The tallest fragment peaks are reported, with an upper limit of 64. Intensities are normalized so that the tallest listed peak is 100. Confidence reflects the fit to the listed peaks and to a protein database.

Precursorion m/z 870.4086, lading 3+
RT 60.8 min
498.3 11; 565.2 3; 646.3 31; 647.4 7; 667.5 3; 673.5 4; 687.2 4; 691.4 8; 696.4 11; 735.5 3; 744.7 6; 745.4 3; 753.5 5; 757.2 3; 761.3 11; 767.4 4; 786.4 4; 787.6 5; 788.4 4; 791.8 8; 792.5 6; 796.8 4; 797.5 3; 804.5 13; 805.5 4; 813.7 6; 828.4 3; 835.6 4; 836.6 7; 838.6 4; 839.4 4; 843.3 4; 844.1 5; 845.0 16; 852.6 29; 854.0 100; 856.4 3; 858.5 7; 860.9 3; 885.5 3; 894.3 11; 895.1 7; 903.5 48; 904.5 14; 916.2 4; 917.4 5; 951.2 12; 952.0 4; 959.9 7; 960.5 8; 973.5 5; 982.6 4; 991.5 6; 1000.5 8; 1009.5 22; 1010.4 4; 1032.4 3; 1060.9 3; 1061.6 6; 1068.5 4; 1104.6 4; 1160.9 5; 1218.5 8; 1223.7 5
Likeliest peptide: EGYEIVLVNSNPATIM(+15.99)TDPGMADR
Chance of being right: 90%
Molecular formula: C110H177N29O40S2 | Calculated monoisotopic mass: 2608.2149 Da | Precursor mass error: -4.2 ppm | Share of listed intensity explained: 55% | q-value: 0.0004
Identified fragments: y6 646.3; y6 M+1 647.4; b6 691.4; y13^2 696.4; y14^2 753.5; y7 761.3; b15-H2O^2 791.8; b7 804.5; b7 M+1 805.5; y16-H2O^2 845.0; y16^2 854.0; b8-H2O 885.5; y17-H2O^2 894.3; b8 or y17^2 903.5; y18-H2O^2 951.2; y9 or y19^2 1009.5; y11 1223.7

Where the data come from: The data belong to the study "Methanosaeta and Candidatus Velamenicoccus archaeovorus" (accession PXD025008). Metaproteomics of a methanogenic limonene-degrading enrichment culture containing Methanosaeta and the Omnitrophica (OP3) epibiont Candidatus Velamenicoccus archaeovorus, to study its predatory metabolism. Two replicate cultures were split by differential centrifugation into three cell fractions (10kS cells, 100S aggregates, 100S cells), each separated by SDS-PAGE into 10 gel slices. Sample conditions: run type: fraction series; organism: Methanosaeta and Candidatus Velamenicoccus archaeovorus (enrichment culture); material: cells; medium: methanogenic medium with limonene as carbon source; extract: 10 000 S pellet (10kS cells); fraction: gel slice 01. Proteins were digested with trypsin. MS/MS on LTQ Orbitrap Velos, fragmentation by CID. The fragment scans are low resolution (about ±0.5 m/z).